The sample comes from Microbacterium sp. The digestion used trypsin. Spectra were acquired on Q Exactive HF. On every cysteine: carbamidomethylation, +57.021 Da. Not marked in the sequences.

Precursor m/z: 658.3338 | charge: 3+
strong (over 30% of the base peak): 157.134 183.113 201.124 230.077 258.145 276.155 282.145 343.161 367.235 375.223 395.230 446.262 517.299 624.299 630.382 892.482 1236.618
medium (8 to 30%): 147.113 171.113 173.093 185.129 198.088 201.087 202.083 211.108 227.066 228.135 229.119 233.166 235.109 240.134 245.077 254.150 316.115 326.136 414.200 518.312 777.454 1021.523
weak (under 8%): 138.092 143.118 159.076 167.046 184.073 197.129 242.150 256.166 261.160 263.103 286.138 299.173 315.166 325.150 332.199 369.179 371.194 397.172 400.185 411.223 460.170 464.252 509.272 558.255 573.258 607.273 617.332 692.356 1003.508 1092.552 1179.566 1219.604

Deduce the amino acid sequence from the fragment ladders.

Precursor m/z = 658.3338, charge = 3+, neutral mass = 1971.980 Da.

With water plus a proton (19.018) as the starting point, the y ladder from the C-terminus reads:
y1 147.113: +128.095 = K
y2 276.155: +129.042 = E
y3 375.223: +99.068 = V
y4 446.262: +71.039 = A
y5 517.299: +71.037 = A
y6 630.382: +113.083 = L/I
y7 777.454: +147.072 = F
y8 892.482: +115.028 = D
y9 1021.523: +129.041 = E
y10 1092.552: +71.029 = A
y12 1236.618: +144.066 = a gap, perhaps G + S
Spacing between the final y ion and MH+: 736.37 = a gap of unknown composition

b-ion series, N-terminus onward, starting at 1.007 (a proton):
b? 211.108: +210.101 = a gap of unknown composition
b? 282.145: +71.037 = A
b? 395.230: +113.085 = L/I
b? 509.272: +114.042 = N
b? 624.299: +115.027 = D

From b 624.299, y 1236.618 and the neutral mass: 113.08 = L/I

The steps fix {210.101}ALNDL{144.066}AEDFLAAVEK, where a mass stands for residues that they leave open. Read L as L or I.

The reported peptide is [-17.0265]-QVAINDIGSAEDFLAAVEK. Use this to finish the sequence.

210.101 Da is [-17.0265]-QV, whose residues add up to 210.100.
144.066 Da is GS, whose residues add up to 144.053.
The peptide's calculated mass is 1971.979 Da.

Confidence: almost certain
Interpreted peaks: [(147.11, "y1"), (276.16, "y2"), (375.22, "y3"), (446.26, "y4"), (517.30, "y5"), (630.38, "y6"), (777.45, "y7"), (892.48, "y8"), (1021.52, "y9"), (1092.55, "y10"), (1236.62, "y12"), (211.11, "b2"), (282.15, "b3"), (395.23, "b4"), (509.27, "b5"), (624.30, "b6"), (258.15, "y2-H2O"), (1003.51, "y9-H2O"), (607.27, "b6-NH3"), (183.11, "a2"), (254.15, "a3"), (367.24, "a4"), (143.12, "internal VA-CO"), (157.13, "internal AI-CO"), (159.08, "internal SA"), (171.11, "internal VA"), (173.09, "internal AE-CO"), (185.13, "internal AI"), (201.09, "internal AE"), (201.12, "internal DI-CO"), (202.08, "internal ND-CO"), (227.07, "internal ED-H2O"), (228.14, "internal IN"), (229.12, "internal DI"), (230.08, "internal ND"), (233.17, "internal FL-CO"), (235.11, "internal DF-CO"), (242.15, "internal AAV"), (245.08, "internal ED"), (256.17, "internal LAA"), (261.16, "internal FL"), (263.10, "internal DF"), (286.14, "internal DIG"), (299.17, "internal AIN"), (316.12, "internal AED"), (332.20, "internal FLA"), (343.16, "internal IND"), (371.19, "internal AAVE"), (400.19, "internal NDIG"), (414.20, "internal AIND")]